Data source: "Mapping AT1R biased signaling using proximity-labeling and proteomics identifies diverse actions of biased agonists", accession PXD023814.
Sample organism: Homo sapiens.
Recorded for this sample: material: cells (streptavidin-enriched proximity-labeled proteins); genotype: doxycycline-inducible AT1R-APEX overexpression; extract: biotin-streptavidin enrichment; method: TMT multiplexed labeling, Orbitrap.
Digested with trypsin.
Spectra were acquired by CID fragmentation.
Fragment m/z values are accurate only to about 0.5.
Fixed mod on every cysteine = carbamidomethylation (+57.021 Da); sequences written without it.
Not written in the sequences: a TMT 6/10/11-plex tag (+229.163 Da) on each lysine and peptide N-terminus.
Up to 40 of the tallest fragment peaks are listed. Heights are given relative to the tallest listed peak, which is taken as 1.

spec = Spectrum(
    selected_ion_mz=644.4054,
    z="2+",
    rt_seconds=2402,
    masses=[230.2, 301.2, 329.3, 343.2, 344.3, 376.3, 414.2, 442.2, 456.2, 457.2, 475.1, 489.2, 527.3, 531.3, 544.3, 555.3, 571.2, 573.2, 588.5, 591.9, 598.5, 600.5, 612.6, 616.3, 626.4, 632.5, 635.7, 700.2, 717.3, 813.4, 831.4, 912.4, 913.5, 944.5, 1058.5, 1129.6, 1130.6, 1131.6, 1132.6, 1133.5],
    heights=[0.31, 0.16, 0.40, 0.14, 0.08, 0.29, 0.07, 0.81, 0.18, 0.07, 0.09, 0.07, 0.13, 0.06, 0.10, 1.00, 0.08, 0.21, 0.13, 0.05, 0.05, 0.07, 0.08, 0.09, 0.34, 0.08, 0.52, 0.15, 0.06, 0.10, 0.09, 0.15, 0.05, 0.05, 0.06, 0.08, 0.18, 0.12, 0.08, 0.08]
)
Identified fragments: 376.3 = y1 | 489.2 = y2 | 571.2 = b3 | 588.5 = y3 | 635.7 = prec-H2O^2 | 700.2 = b4 | 717.3 = y4 | 813.4 = y5-H2O | 831.4 = y5 | 912.4 = b6
Sequence: QVNEVLK, probability 0.95
Modifications: only the fixed ones
Elemental formula: C52[13C]8H104N12[15N]2O16
Theoretical neutral mass: 1286.7964 Da
Precursor error: -0.1 ppm
Intensity explained: 24%
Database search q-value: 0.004
From protein: Hemicentin-1 (HMCN1, Q96RW7)
Residues: 204-210
Residues whose order the peaks leave open: Q1-V2